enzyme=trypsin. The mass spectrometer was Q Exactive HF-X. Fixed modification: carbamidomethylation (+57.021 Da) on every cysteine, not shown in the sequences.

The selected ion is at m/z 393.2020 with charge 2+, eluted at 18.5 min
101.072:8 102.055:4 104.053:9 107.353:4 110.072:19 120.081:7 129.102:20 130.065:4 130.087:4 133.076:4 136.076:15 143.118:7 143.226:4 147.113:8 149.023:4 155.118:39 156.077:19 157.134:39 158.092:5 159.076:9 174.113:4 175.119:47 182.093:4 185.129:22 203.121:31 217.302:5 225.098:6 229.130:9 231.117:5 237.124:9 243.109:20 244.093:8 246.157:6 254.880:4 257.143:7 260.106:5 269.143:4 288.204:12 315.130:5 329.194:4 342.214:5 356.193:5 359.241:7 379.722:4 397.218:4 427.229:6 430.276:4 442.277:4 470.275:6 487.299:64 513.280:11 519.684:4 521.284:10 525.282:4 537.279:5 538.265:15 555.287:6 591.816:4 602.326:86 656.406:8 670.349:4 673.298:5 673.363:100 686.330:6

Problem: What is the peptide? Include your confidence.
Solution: VMQALSH
Confidence: 0.99

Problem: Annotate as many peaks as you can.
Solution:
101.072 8 Imm-Q
102.055 4 unassigned
104.053 9 Imm-M
107.353 4 unassigned
110.072 19 Imm-H
120.081 7 unassigned
129.102 20 unassigned
130.065 4 unassigned
130.087 4 unassigned
133.076 4 unassigned
136.076 15 unassigned
143.118 7 unassigned
143.226 4 unassigned
147.113 8 unassigned
149.023 4 unassigned
155.118 39 unassigned
156.077 19 y1
157.134 39 unassigned
158.092 5 unassigned
159.076 9 unassigned
174.113 4 unassigned
175.119 47 unassigned
182.093 4 unassigned
185.129 22 unassigned
203.121 31 a2
217.302 5 unassigned
225.098 6 y2-H2O
229.130 9 unassigned
231.117 5 b2
237.124 9 unassigned
243.109 20 y2
244.093 8 unassigned
246.157 6 unassigned
254.880 4 unassigned
257.143 7 unassigned
260.106 5 unassigned
269.143 4 y5-H2O++
288.204 12 unassigned
315.130 5 unassigned
329.194 4 unassigned
342.214 5 unassigned
356.193 5 y3
359.241 7 unassigned
379.722 4 unassigned
397.218 4 unassigned
427.229 6 y4
430.276 4 unassigned
442.277 4 unassigned
470.275 6 unassigned
487.299 64 unassigned
513.280 11 unassigned
519.684 4 unassigned
521.284 10 unassigned
525.282 4 b5-H2O
537.279 5 y5-H2O
538.265 15 y5-NH3
555.287 6 y5
591.816 4 unassigned
602.326 86 unassigned
656.406 8 unassigned
670.349 4 unassigned
673.298 5 unassigned
673.363 100 unassigned
686.330 6 y6

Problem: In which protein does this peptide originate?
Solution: Glutamate decarboxylase (gadB, I6YG46, Mycobacterium tuberculosis), residues 343 to 349.